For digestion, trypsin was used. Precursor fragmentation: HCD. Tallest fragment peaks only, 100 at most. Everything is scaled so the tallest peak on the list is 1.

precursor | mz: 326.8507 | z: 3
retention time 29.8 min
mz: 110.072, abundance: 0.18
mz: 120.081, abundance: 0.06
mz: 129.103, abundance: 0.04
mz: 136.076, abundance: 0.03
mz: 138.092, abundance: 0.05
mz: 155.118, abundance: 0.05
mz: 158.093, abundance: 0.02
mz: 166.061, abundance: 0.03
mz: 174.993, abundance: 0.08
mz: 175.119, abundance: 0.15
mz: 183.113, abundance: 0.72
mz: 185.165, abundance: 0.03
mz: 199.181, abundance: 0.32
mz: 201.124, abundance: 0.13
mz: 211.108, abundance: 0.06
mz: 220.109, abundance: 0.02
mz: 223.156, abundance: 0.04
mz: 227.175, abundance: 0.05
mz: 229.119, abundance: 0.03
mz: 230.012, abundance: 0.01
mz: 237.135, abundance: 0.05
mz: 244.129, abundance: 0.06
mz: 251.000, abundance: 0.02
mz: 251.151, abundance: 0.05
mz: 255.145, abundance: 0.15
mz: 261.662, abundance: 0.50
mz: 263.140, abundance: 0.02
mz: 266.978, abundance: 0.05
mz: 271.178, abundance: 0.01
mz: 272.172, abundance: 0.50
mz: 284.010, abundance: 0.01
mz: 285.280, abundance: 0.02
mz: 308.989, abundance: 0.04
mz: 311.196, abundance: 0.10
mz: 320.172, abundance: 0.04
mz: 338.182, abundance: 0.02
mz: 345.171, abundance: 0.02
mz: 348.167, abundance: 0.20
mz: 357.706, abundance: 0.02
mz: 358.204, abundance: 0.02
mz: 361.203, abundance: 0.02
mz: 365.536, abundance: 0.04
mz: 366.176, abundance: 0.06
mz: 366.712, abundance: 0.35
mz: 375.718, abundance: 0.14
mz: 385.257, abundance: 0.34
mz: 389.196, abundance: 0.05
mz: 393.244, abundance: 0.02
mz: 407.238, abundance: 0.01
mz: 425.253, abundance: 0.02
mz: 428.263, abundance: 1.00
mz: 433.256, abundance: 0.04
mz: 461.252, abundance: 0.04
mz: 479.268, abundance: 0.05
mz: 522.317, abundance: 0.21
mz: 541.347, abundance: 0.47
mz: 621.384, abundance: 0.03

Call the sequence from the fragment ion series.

With a charge of 3+, the precursor at m/z 326.8507 amounts to 977.530 Da as a neutral molecule.

y series read C-terminus first; origin at water plus a proton (19.018):
y1 175.119: +156.101 = R
y2 272.172: +97.053 = P
y3 385.257: +113.085 = L/I
y4 522.317: +137.060 = H
y5 621.384: +99.067 = V
The whole peptide (MH+) lies 357.15 above the last y ion, matching a stretch of undetermined residues

Putting the steps together: <357.15>VHLPR. This is not a full sequence. I and L are not distinguished.

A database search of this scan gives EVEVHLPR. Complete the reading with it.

The gap of 357.15 is EVE, calculated 357.154.
The peptide's calculated mass is 977.529 Da.

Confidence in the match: 0.99
Peak labels:
175.119: y1
272.172: y2
385.257: y3
522.317: y4
261.662: y4++
621.384: y5
311.196: y5++
375.718: y6++
425.253: y7++
229.119: b2
158.093: y1-NH3
255.145: y2-NH3
366.712: y6-H2O++
211.108: b2-H2O
201.124: a2
223.156: internal HL-CO
237.135: internal VH
251.151: internal HL
348.167: internal EVH-H2O
366.176: internal EVH
110.072: immonium H